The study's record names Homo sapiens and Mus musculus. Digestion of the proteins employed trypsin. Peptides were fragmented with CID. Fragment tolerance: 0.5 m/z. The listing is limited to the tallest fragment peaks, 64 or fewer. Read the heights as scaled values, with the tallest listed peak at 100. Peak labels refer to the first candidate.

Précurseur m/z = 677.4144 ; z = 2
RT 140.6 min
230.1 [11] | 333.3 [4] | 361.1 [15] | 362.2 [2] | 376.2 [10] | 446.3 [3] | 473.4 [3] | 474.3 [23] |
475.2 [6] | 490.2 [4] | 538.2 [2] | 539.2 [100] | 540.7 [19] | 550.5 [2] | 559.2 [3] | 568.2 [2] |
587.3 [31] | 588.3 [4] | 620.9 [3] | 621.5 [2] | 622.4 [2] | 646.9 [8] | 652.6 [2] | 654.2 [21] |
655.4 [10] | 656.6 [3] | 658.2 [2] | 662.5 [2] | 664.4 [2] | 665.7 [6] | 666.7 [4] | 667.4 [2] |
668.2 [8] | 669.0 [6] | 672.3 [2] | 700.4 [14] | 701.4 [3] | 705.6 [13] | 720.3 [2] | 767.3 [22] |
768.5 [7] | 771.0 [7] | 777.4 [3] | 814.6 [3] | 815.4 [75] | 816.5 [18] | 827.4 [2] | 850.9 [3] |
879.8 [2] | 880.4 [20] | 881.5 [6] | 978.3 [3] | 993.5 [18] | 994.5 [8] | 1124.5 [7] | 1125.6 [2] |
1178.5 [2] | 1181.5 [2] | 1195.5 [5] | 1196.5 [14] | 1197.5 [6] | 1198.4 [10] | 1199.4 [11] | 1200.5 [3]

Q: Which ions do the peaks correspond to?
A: y1 (376.2) | y2 (539.2) | y3 (654.2) | y4 (767.3) | y5 (880.4) | y6 (993.5) | b1 (361.1) | b2 (474.3) | b3 (587.3) | b4 (700.4) | b5 (815.4) | a1 (333.3) | a2 (446.3) | a3 (559.2) | prec-H2O²⁺ (668.2) | b1 M+1 (362.2) | b2 M+1 (475.2) | b3 M+1 (588.3) | y3 M+1 (655.4) | b4 M+1 (701.4) | b5 M+1 (816.5) | y5 M+1 (881.5) | y6 M+1 (994.5)

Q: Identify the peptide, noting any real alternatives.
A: (+229.16)-MLLIDYK(+229.16), 99%

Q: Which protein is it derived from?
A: Plexin-A4 (PLXNA4, Q9HCM2, Homo sapiens), residues 117 to 123; the same sequence is also encoded elsewhere (other genes: 1).

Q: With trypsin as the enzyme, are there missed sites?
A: No, none.